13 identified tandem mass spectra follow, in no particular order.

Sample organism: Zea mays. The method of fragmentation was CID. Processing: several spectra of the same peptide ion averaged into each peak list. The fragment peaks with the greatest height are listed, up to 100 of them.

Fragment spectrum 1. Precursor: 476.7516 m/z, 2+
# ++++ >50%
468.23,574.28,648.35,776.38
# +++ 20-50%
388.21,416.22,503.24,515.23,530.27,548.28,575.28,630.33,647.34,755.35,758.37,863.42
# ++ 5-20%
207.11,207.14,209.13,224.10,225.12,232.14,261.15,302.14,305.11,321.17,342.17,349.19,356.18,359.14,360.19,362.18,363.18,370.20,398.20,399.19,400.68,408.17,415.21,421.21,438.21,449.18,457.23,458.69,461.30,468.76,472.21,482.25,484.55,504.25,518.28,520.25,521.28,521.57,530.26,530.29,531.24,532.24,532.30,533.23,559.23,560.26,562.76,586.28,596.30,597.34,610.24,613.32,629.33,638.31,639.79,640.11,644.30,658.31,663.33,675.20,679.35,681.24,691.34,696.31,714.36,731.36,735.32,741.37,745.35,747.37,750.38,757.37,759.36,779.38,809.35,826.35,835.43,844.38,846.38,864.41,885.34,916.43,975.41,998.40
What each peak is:
b(2)-NH3	225.12
y(2)	232.14
y(3)-NH3	302.14
y(7)(2+)	356.18
b(3)-NH3	362.18
y(4)-H2O	398.20
y(4)-NH3	399.19
y(4)	416.22
prec-NH3(2+)	468.23
y(5)	503.24
y(5) 13C	504.25
b(5)-NH3	520.25
y(6)	574.28
y(6) 13C	575.28
Putative IDs: {"QLHASPSGR": 0.99}
Chemical formula: C39H65N15O13 | Monoisotopic mass: 951.4886 Da | Intensity explained: 27% | Bond coverage: 5 of 8

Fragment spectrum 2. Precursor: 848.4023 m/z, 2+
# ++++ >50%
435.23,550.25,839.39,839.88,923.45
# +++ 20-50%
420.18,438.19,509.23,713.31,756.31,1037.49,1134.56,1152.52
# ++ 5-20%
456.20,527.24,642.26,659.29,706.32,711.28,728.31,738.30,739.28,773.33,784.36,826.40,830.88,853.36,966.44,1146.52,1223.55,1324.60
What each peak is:
y(3)	435.23
b(5)-NH3	456.20
b(6)-NH3	527.24
y(4)	550.25
b(7)-NH3	642.26
b(7)	659.29
y(12)(2+)	706.32
y(5)	713.31
b(8)-NH3	756.31
b(8)	773.33
y(14)(2+)	784.36
y(6)	826.40
prec-H2O(2+)	839.39
prec-NH3(2+)	839.88
b(9)-NH3	853.36
y(7)	923.45
b(10)-NH3	966.44
y(8)	1037.49
b(11)	1146.52
y(9)	1152.52
y(10)	1223.55
y(11)	1324.60
Putative IDs: {"QGVSTADNPLYDPYR": 0.99}
Chemical formula: C74H110N20O26 | Monoisotopic mass: 1694.7900 Da | Intensity explained: 81% | Bond coverage: 11 of 14

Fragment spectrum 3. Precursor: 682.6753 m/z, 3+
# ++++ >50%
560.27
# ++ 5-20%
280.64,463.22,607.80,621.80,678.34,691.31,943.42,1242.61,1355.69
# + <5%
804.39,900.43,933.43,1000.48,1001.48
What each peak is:
y(6)(2+)	280.64
y(5)	463.22
y(6)	560.27
b(10)(2+)	621.80
b(11)(2+)	678.34
y(7)	691.31
y(8)	804.39
y(9)	933.43
b(8)	1000.48
b(8) 13C	1001.48
b(10)	1242.61
b(11)	1355.69
Putative IDs: {"SLVWEHFTIELMPGGSSR": 0.90}
Chemical formula: C92H140N24O27S | Monoisotopic mass: 2045.0040 Da | Intensity explained: 94% | Bond coverage: 6 of 17

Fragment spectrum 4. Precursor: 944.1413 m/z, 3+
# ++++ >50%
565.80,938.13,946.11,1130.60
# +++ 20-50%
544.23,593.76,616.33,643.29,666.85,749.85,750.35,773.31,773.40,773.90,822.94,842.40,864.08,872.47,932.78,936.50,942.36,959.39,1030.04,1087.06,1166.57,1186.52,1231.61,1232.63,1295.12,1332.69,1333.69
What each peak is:
y(9)(2+)	565.80
y(10)(2+)	616.33
y(11)(2+)	666.85
b(6)	773.31
y(13)(2+)	773.40
y(13)(2+) 13C	773.90
y(14)(2+)	822.94
y(15)(2+)	872.47
y(16)(2+)	936.50
prec-H2O(3+)	938.13
b(7)-NH3	942.36
b(7)	959.39
y(9)	1130.60
y(19)(2+)	1166.57
b(9)	1186.52
y(21)(2+)	1295.12
y(11)	1332.69
y(11) 13C	1333.69
Putative IDs: {"QIQEC(cam)NWQVVNVTTPANYFHLLR": 0.90}
Chemical formula: C127H192N36O36S | Monoisotopic mass: 2829.4021 Da | Intensity explained: 60% | Bond coverage: 10 of 22

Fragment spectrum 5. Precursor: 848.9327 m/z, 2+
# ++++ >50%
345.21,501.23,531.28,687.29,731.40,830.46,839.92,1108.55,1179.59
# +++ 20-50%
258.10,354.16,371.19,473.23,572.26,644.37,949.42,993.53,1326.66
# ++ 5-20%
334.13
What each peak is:
b(2)	258.10
internal FAD	334.13
y(3)	345.21
b(3)-NH3	354.16
b(3)	371.19
b(4)-NH3	501.23
y(4)	531.28
b(5)-NH3	572.26
y(5)	644.37
b(6)-NH3	687.29
y(6)	731.40
y(7)	830.46
prec-H2O(2+)	839.92
b(8)-NH3	949.42
y(8)	993.53
y(9)	1108.55
y(10)	1179.59
y(11)	1326.66
Putative IDs: {"QELFADYVSIWPTK": 0.99}
Chemical formula: C81H117N17O23 | Monoisotopic mass: 1695.8508 Da | Intensity explained: 97% | Bond coverage: 10 of 13

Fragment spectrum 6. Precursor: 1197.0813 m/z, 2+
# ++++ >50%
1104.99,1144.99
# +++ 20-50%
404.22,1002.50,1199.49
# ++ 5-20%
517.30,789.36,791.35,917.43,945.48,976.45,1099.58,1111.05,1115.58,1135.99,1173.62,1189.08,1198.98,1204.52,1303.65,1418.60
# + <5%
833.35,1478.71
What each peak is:
y(3)	404.22
y(4)	517.30
y(8)	945.48
y(9)	1002.50
y(10)	1115.58
y(12)	1303.65
Putative IDs: {"SSSLQGGEAVSSMGIGGGWQLAWK": 0.90}
Chemical formula: C104H161N29O34S | Monoisotopic mass: 2392.1481 Da | Intensity explained: 23% | Bond coverage: 6 of 23

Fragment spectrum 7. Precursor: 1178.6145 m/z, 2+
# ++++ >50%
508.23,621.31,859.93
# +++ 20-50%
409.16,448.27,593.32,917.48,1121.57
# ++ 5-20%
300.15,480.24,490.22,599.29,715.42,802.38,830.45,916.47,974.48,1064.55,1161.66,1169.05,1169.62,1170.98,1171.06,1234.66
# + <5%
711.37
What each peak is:
internal AEV	300.15
b(4)-NH3	409.16
y(4)	448.27
b(5)-NH3	508.23
b(6)-NH3	621.31
y(7)	715.42
y(8)	830.45
y(16)(2+)	859.93
y(17)(2+)	916.47
y(9)	917.48
b(9)-NH3	974.48
y(10)	1064.55
y(11)	1121.57
y(12)	1234.66
Putative IDs: {"QPAEVIPQQMIGFSDPAVSTLK": 0.90}
Chemical formula: C105H170N26O33S | Monoisotopic mass: 2355.2144 Da | Intensity explained: 74% | Bond coverage: 9 of 21 | Protein's organism: Zea mays

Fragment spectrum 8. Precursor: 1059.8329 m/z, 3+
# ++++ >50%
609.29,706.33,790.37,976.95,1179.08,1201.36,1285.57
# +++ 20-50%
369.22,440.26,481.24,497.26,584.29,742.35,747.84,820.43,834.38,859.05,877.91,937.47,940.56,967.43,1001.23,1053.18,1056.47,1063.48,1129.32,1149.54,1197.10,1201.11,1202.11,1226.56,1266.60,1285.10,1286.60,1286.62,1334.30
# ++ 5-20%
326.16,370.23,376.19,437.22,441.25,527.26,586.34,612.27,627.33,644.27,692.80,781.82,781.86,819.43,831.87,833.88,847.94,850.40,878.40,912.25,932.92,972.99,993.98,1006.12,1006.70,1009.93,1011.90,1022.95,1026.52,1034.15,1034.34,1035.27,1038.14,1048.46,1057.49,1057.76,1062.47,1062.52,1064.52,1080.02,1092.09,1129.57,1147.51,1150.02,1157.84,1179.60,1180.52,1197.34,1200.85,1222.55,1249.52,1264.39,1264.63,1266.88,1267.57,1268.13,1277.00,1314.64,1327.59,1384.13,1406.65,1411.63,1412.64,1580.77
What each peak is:
y(3)	369.22
y(3) 13C	370.23
y(4)	440.26
y(4) 13C	441.25
b(4)	481.24
b(5)	609.29
y(12)(2+)	706.33
y(14)-NH3(2+)	781.86
y(14)(2+)	790.37
b(7)	819.43
y(15)(2+)	833.88
y(15)(2+) 13C	834.38
y(8)	937.47
y(18)-H2O(2+)	967.43
b(9)	1063.48
y(10)-H2O	1149.54
b(10)	1226.56
y(23)(2+)	1285.10
b(12)-H2O	1406.65
y(12)	1411.63
y(12) 13C	1412.64
Putative IDs: {"SFVFQPLDEYPTSSPAPFDDPDVWAPPR": 0.90}
Chemical formula: C149H205N33O45 | Monoisotopic mass: 3176.4767 Da | Intensity explained: 31% | Bond coverage: 11 of 27

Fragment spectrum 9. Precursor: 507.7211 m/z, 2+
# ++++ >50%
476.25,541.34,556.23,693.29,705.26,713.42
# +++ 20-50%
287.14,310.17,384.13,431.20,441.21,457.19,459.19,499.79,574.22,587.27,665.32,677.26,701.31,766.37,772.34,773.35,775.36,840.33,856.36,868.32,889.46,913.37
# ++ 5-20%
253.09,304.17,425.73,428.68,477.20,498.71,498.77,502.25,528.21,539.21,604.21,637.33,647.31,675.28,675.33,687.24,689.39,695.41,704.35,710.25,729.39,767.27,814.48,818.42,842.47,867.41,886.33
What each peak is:
internal HN(deam)	253.09
y(2)	310.17
internal HN(deam)M	384.13
y(6)(2+)	428.68
a(4)	431.20
y(3)	441.21
y(7)(2+)	457.19
b(4)	459.19
prec-H2O(2+)	498.71
y(4)-NH3	539.21
y(4)	556.23
b(5)	574.22
a(6)	677.26
b(6)-H2O	687.24
y(5)	693.29
b(6)	705.26
a(7)	840.33
y(6)	856.36
b(7)	868.32
y(7)	913.37
Putative IDs: {"TGYHN(deam)MYK": 0.99}
Chemical formula: C45H63N11O14S | Monoisotopic mass: 1013.4277 Da | Intensity explained: 49% | Bond coverage: 7 of 7

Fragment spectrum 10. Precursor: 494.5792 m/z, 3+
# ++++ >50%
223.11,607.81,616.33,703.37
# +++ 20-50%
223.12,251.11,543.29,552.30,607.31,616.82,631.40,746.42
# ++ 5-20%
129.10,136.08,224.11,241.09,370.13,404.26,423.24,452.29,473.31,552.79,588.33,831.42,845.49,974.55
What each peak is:
Imm-Y	136.08
a(2)	223.11
a(2) 13C	224.11
b(2)	251.11
y(3)	404.26
y(7)(2+)	423.24
y(9)-H2O(2+)	543.29
y(9)(2+)	552.30
y(9)(2+) 13C	552.79
y(10)-H2O(2+)	607.31
y(10)-NH3(2+)	607.81
y(10)(2+)	616.33
y(10)(2+) 13C	616.82
y(5)	631.40
y(6)	746.42
y(7)	845.49
y(8)	974.55
Putative IDs: {"SYQEEVDNLTKR": 0.99}
Chemical formula: C62H100N18O24 | Monoisotopic mass: 1480.7158 Da | Intensity explained: 78% | Bond coverage: 7 of 11

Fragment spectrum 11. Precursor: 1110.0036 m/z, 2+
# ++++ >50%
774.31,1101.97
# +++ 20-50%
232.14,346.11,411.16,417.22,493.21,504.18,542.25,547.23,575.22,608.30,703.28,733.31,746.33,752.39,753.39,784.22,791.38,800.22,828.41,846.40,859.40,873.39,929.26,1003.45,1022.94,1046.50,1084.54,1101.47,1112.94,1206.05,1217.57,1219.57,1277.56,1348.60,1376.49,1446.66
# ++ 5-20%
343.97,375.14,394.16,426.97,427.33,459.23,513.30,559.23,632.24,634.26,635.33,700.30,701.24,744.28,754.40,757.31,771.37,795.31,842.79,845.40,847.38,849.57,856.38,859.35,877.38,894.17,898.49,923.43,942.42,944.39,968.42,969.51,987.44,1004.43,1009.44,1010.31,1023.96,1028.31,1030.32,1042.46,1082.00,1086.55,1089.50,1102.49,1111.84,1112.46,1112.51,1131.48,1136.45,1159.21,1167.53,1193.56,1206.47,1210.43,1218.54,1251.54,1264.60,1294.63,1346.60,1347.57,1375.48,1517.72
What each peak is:
y(2)	232.14
b(4)	375.14
b(5)	504.18
a(6)	547.23
b(6)	575.22
y(5)	608.30
b(7)	632.24
b(8)	703.28
a(9)	746.33
y(6)	771.37
b(9)	774.31
y(7)	828.41
a(10)	845.40
b(10)	873.39
y(8)	942.42
y(18)(2+)	987.44
y(19)(2+)	1022.94
y(9)	1089.50
prec-NH3(2+)	1101.47
b(12)-H2O	1112.46
y(10)	1217.57
b(13)	1277.56
y(11)	1346.60
Putative IDs: {"SSAEEAGAAVEQFNGYTFQGR": 0.99}
Chemical formula: C95H139N27O35 | Monoisotopic mass: 2217.9927 Da | Intensity explained: 28% | Bond coverage: 16 of 20

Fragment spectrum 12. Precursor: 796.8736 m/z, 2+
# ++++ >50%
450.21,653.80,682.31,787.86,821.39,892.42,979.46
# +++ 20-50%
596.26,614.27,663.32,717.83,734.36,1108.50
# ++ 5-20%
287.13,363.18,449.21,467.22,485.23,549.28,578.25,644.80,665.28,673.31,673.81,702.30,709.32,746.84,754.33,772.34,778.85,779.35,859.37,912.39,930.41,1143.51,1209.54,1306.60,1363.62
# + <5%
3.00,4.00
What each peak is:
b(4)	287.13
y(3)	363.18
y(4)	450.21
b(6)-H2O	467.22
b(6)	485.23
y(5)	549.28
b(7)-H2O	596.26
b(7)	614.27
y(13)-H2O(2+)	644.80
y(13)(2+)	653.80
y(6)	663.32
y(14)-H2O(2+)	673.31
y(14)-H2O(2+) 13C	673.81
y(14)(2+)	682.31
y(15)-NH3(2+)	709.32
y(15)(2+)	717.83
y(7)	734.36
b(9)-H2O	754.33
b(9)	772.34
prec-H2O(2+)	787.86
y(8)	821.39
b(10)	859.37
y(9)	892.42
b(11)-H2O	912.39
b(11)	930.41
y(10)	979.46
y(11)	1108.50
b(13)	1143.51
y(12)	1209.54
y(13)	1306.60
y(14)	1363.62
Putative IDs: {"TGAGPTESASANVSTDK": 0.99}
Chemical formula: C63H105N19O29 | Monoisotopic mass: 1591.7326 Da | Intensity explained: 92% | Bond coverage: 13 of 16

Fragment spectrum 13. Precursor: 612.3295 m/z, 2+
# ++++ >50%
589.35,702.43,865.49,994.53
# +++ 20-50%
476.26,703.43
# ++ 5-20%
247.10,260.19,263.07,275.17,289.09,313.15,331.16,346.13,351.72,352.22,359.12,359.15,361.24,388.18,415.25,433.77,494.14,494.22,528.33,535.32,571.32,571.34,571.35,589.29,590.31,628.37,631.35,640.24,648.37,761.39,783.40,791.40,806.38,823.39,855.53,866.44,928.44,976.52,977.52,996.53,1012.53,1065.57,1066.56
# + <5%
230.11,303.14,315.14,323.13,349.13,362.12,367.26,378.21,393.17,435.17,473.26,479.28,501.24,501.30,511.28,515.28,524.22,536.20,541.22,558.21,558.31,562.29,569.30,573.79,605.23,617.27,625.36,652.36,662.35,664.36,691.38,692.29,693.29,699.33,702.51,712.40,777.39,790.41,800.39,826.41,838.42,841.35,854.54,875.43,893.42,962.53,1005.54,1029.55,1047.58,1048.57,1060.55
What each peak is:
b(3)	230.11
y(2)	260.19
y(6)(2+)	351.72
b(4)	359.15
y(3)	361.24
internal AAEY	435.17
y(4)	476.26
y(5)-H2O	571.34
y(5)	589.35
y(6)	702.43
y(6) 13C	703.43
y(7)	865.49
y(8)-H2O	976.52
y(8)-NH3	977.52
y(8)	994.53
y(9)	1065.57
y(9) 13C	1066.56
Putative IDs: {"SAAEYLIDTLK": 0.99}
Chemical formula: C55H90N12O19 | Monoisotopic mass: 1222.6445 Da | Intensity explained: 49% | Bond coverage: 8 of 10